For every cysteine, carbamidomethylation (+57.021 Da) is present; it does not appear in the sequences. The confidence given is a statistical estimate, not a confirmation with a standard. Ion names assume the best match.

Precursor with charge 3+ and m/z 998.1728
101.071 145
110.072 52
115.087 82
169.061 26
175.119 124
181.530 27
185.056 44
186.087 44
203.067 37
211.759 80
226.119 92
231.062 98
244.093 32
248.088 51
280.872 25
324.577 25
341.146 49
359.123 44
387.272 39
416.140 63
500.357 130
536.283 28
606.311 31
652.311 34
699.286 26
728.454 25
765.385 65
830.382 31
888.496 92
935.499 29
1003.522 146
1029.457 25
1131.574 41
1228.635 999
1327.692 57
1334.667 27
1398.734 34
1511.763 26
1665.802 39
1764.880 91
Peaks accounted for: 101.071 = imm(Q), 110.072 = imm(H), 175.119 = y(1), 186.087 = int QG, 203.067 = a(2), 226.119 = int PQ, 231.062 = b(2), 244.093 = int DQ, 341.146 = int PQD, 359.123 = b(3), 387.272 = y(3), 416.140 = b(4), 500.357 = y(4), 606.311 = y(10)-NH3++, 699.286 = b(7)-H2O, 728.454 = y(6), 830.382 = b(8), 888.496 = y(7), 1003.522 = y(8), 1131.574 = y(9), 1228.635 = y(10), 1327.692 = y(11), 1398.734 = y(12), 1665.802 = b(16), 1764.880 = b(17)
Candidate peptides: {"DDQGSTLLAQSLHDLAVPQDCLDLLVR": "99%"}
PTMs: only the fixed ones
Formula: C127H210N36O45S
Theoretical neutral mass: 2991.4972 Da
Mass error: -0.2 ppm
Explained intensity: 81%
Observed mass: 2991.497 Da
Order not fixed by the main ion series: S5-L8, A9-L15, L22-D23, L25-V26

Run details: The sample originates from Cupriavidus necator H16. Sample details: strain: Re2058/pCB113 (derived from H16); material: promoter pull-down eluate from crude protein extract; medium: mineral salts medium with canola oil and urea; treatment: promoter DNA pull-down. Protease used: trypsin. The experiment used Q Exactive HF as its mass spectrometer. Peaks come from MaxQuant's processed lists, in which most multiply charged fragments are given as 1+.